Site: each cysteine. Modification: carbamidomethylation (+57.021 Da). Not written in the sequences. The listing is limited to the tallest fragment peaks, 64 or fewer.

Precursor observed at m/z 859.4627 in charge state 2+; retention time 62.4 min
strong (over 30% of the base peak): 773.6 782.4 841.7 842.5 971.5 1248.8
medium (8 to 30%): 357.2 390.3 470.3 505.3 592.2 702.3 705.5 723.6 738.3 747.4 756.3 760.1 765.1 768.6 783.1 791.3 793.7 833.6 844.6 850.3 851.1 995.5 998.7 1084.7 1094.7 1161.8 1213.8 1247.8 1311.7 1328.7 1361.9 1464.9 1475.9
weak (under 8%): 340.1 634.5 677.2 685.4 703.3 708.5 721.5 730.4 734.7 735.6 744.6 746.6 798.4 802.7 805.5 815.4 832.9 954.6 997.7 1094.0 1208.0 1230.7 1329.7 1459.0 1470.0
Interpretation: NQNISYK(+8.01)DLEDK(+8.01)VK(+8.01)
Probability: 0.99
Mods: a heavy SILAC label on K7, a heavy SILAC label on K12 and a heavy SILAC label on K14 | Precursor mass error: -0.0 ppm | Matched intensity: 53% | Cleavages seen: 12 of 13 | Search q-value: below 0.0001 | From protein: 65 kDa membrane protein (NWMN_1872, A6QIG2) | Residues: 184-197
Peak identities: 340.1 [b3-NH3] | 357.2 [b3] | 390.3 [y3] | 470.3 [b4] | 505.3 [y4] | 634.5 [y5] | 702.3 [b6-H2O] | 747.4 [y6] | 773.6 [b13-H2O++] | 782.4 [b13++] | 793.7 [y13-H2O++] | 802.7 [y13++] | 844.6 [y7-H2O] | 954.6 [b8-NH3] | 971.5 [b8] | 998.7 [y8] | 1084.7 [b9] | 1161.8 [y9] | 1213.8 [b10] | 1230.7 [y10-H2O] | 1248.8 [y10] | 1311.7 [b11-NH3] | 1328.7 [b11] | 1329.7 [b11 13C] | 1361.9 [y11] | 1459.0 [y12-NH3] | 1464.9 [b12] | 1475.9 [y12]

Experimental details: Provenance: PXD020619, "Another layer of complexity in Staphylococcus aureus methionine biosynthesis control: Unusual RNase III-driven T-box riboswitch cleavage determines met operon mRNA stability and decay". Organism of origin: Staphylococcus aureus subsp. aureus str. Newman. Digestion protease: trypsin. Fragmentation: CID. MS2 resolution: low (0.5 m/z tolerance).